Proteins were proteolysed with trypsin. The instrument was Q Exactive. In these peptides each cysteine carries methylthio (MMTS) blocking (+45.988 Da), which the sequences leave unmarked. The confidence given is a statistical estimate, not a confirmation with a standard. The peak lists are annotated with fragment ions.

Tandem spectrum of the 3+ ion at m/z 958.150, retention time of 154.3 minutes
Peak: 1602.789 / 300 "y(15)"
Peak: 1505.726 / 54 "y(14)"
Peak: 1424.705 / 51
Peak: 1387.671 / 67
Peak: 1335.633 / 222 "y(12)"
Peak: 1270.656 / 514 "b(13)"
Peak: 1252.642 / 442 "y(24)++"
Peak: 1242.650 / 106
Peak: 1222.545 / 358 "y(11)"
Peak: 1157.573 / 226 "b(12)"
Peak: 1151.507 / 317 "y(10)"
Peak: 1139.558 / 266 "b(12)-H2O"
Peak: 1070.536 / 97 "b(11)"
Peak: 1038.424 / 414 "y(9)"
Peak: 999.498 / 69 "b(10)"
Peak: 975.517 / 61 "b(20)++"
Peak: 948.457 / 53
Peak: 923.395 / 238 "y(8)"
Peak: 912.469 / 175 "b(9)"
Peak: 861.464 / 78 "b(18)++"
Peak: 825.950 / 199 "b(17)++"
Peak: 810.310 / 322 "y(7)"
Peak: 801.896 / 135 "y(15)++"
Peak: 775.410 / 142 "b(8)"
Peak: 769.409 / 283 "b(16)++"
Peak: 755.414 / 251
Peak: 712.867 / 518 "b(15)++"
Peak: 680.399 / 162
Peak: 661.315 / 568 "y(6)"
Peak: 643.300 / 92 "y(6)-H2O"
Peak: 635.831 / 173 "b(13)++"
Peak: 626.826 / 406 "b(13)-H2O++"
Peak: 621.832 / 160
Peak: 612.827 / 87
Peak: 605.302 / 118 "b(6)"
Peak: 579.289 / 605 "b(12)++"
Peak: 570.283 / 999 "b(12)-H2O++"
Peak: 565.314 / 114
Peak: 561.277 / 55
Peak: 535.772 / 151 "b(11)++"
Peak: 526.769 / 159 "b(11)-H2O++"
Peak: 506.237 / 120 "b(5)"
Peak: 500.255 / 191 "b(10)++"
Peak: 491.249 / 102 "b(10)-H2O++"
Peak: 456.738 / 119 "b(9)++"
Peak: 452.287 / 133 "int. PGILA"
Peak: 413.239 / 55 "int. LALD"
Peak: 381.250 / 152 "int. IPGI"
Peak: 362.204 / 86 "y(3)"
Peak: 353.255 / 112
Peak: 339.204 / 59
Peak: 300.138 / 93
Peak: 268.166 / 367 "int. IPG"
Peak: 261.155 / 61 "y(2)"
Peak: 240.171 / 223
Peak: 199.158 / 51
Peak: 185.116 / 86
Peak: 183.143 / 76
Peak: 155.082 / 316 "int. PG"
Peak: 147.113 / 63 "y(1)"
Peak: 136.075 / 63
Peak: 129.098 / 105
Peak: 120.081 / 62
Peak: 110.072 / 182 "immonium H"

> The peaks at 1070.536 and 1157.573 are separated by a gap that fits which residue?
The match is serine (S): gap 87.037, residue mass 87.032.

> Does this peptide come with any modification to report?
Yes. To report: cyclisation to pyroglutamate on the N-terminus.

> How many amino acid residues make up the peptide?
The peptide has 28 residues.

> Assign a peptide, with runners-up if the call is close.
(pyro)-QVASHVGLHSASIPGILALDLCPSDTNK
Confidence: 99%

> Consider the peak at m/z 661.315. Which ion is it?
Peak m/z 661.315 -> y(6): the last 6 residues (PSDTNK), charge 1+.

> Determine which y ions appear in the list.
y1, y2, y3, y6, y7, y8, y9, y10, y11, y12, y14, y15 and y24.

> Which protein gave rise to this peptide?
Pre-mRNA-processing factor 19 (PRPF19, A0A1D5PZS0), residues 209 to 236.

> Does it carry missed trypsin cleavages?
No site was missed.